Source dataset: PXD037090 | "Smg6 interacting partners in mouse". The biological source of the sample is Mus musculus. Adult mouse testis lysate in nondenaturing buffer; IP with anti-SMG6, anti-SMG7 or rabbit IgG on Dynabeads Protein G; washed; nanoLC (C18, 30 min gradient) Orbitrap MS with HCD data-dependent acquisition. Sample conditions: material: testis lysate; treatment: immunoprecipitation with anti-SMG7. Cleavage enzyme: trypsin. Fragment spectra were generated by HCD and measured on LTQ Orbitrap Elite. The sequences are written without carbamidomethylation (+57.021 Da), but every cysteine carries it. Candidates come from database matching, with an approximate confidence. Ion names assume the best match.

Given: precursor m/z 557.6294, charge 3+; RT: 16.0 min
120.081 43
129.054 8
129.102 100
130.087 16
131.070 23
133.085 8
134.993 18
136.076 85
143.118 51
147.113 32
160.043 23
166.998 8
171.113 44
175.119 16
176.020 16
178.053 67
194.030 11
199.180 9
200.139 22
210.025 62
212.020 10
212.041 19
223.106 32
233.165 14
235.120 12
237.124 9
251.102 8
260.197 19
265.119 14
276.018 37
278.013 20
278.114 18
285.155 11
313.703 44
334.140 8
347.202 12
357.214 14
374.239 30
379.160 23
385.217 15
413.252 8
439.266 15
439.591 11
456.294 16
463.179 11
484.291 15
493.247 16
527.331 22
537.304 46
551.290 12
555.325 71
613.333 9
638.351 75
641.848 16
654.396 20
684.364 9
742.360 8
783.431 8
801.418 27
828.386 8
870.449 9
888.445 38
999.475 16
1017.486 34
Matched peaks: y1-18 129.102; y1-17 130.087; immonium Y 136.076; a2 143.118; y1 147.113; b2 171.113; int(AK) 200.139; int(SY-28) 223.106; int(YT-28) 237.124; int(SY) 251.102; y2 260.197; int(YT) 265.119; int(YN) 278.114; int(NAV) 285.155; y3-17 357.214; y3 374.239; int(TYN) 379.160; int(AAKN) 385.217; int(KNAV) 413.252; a5 456.294; b5 484.291; a6 527.331; y4 537.304; b6 555.325; y5 638.351; b7 654.396; b8 783.431; y6 801.418; y7 888.445; y8-18 999.475; y8 1017.486
Match: VAAKNAVESYTYNIK, 0.99
Modifications: none | Mass error: -0.7 ppm | Bonds covered: 11 of 14 | Observed mass: 1669.866 Da